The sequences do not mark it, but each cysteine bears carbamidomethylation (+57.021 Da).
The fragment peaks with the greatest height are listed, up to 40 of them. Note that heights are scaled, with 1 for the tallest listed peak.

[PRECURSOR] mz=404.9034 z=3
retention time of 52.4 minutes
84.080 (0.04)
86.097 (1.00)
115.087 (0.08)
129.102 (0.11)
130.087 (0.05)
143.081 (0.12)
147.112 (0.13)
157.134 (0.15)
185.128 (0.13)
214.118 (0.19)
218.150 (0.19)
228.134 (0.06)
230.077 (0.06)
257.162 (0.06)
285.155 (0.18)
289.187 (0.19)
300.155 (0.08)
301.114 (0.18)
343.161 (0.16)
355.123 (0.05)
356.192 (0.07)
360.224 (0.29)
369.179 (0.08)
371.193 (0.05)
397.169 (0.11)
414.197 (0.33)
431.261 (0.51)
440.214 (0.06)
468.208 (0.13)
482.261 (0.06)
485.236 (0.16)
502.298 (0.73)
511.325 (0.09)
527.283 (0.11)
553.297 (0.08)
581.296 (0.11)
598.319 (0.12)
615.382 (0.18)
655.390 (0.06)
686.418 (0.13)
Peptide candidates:
1. LNDAIALAAAAAK, very high
Theoretical neutral mass: 1211.6874 Da
Matched intensity: 86%
Cleavages seen: 11 of 12
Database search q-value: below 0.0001
Observed mass: 1211.688 Da
Assignments:
imm K-NH3: 84.080
imm L/I: 86.097
int(AA-CO): 115.087
y1-H2O: 129.102
y1-NH3: 130.087
int(AA): 143.081
y1: 147.112
int(AI-CO): 157.134
int(AI): 185.128
int(AAA): 214.118
y2: 218.150
b2: 228.134
int(ND): 230.077
int(AAAA): 285.155
y3: 289.187
int(DAI): 300.155
int(NDA): 301.114
b3: 343.161
y4: 360.224
int(DAIA): 371.193
b4-NH3: 397.169
b4: 414.197
y5: 431.261
y6: 502.298
b5: 527.283
b6-NH3: 581.296
b6: 598.319
y7: 615.382
y8: 686.418

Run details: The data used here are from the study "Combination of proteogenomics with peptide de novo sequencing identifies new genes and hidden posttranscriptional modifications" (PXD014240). Taxonomy: Sordaria macrospora. Sample conditions: strain: R19027 (wild type); genotype: wild type; genome: PRJNA391581; material: mycelium; time: 7 days; medium: BMM liquid medium; method: trypsin digestion, pH 8. The digesting enzyme was trypsin.